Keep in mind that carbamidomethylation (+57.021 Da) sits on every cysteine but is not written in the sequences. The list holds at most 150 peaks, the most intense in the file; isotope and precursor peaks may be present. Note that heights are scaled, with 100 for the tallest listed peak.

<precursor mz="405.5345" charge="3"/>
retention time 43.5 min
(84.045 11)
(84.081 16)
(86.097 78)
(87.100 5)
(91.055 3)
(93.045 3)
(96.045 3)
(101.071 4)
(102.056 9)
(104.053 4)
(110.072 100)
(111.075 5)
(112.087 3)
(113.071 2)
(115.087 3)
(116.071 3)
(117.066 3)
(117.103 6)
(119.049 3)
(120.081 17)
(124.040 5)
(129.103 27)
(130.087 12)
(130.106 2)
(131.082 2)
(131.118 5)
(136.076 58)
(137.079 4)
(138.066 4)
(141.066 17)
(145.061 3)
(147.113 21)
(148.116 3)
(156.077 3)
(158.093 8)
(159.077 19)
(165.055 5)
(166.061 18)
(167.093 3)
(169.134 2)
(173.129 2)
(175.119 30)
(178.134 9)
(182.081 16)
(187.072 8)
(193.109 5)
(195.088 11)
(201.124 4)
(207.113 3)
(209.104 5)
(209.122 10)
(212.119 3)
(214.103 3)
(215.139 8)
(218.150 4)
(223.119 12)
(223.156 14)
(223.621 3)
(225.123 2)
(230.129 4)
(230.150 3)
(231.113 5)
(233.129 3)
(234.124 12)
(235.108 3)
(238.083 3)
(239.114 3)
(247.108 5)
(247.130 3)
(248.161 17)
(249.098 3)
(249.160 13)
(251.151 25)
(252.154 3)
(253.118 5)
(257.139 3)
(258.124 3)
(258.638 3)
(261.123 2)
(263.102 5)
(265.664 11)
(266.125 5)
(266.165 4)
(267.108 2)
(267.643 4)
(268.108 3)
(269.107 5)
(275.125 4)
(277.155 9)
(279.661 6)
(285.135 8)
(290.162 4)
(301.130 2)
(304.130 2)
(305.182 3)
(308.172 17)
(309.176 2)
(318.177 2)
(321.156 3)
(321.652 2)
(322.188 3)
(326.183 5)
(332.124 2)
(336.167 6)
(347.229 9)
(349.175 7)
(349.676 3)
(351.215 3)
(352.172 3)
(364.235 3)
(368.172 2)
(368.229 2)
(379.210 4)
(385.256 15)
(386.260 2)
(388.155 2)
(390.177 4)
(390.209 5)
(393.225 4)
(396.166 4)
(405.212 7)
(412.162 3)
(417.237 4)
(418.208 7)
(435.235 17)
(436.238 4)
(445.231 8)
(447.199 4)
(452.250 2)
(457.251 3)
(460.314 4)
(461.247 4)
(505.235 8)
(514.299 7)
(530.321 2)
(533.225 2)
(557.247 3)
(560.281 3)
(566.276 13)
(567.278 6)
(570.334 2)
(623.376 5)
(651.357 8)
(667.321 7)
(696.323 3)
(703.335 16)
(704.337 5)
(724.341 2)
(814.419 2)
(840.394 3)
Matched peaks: 84.045 = Q-NH3 immonium, 101.071 = Q immonium, 104.053 = M immonium, 110.072 = H immonium, 111.075 = H immonium isotope, 112.087 = R-NH3 immonium, 120.081 = F immonium, 136.076 = Y immonium, 137.079 = Y immonium isotope, 158.093 = y1-NH3, 175.119 = y1, 275.125 = y4-NH3++, 321.156 = y2-NH3, 352.172 = y5++, 418.208 = y3-NH3, 435.235 = y3, 436.238 = y3 isotope, 566.276 = y4, 567.278 = y4 isotope, 703.335 = y5, 704.337 = y5 isotope, 840.394 = y6
Top candidate: VQFHHMPYR, 95%
Mods: none
Formula: C56H79N17O12S
Theoretical neutral mass: 1213.5815 Da
Precursor mass error: +0.2 ppm
Observed mass: 1213.582 Da

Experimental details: organism=Staphylococcus aureus. Sample details: strain: SA191REV (sequence type 239); material: cells; medium: LB. The digestion used trypsin. Instrument: Q Exactive HF.